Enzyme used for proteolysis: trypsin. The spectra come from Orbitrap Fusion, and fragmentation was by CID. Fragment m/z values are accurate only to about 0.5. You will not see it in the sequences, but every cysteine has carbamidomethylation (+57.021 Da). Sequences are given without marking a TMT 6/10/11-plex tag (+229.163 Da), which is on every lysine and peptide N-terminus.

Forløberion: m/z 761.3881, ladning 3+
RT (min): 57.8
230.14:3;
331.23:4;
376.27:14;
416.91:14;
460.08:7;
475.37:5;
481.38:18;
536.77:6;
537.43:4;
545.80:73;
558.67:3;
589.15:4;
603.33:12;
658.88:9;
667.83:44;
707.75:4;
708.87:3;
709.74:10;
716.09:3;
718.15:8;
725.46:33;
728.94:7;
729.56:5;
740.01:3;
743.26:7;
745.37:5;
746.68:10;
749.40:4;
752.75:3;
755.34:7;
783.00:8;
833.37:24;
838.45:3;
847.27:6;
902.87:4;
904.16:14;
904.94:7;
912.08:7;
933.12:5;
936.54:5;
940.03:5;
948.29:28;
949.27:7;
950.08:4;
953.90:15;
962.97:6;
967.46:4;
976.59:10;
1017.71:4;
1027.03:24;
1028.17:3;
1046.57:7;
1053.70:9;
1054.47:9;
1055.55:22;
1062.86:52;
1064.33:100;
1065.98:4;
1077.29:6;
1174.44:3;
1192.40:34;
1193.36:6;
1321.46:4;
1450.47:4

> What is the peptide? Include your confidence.
TEEEDDEDEEKVK, high

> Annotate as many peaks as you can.
545.80: y5++
667.83: y7++
1192.40: b8
725.46: y8++
948.29: b6
833.37: b5
481.38: y4++
953.90: b12++
376.27: y1
416.91: y3++
904.16: b11++
603.33: y6++
976.59: y12++
658.88: y7-H2O++
718.15: b4
783.00: y9++
912.08: y11++
460.08: b2
949.27: b6 iso1
1193.36: b8 iso1
1077.29: b7
847.27: y10++
475.37: y2
331.23: b1
1450.47: b10
589.15: b3
1321.46: b9
1174.44: b8-H2O

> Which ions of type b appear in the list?
b1, b2, b3, b4, b5, b6, b7, b8, b9, b10, b11 and b12.

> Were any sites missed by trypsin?
1, after K11.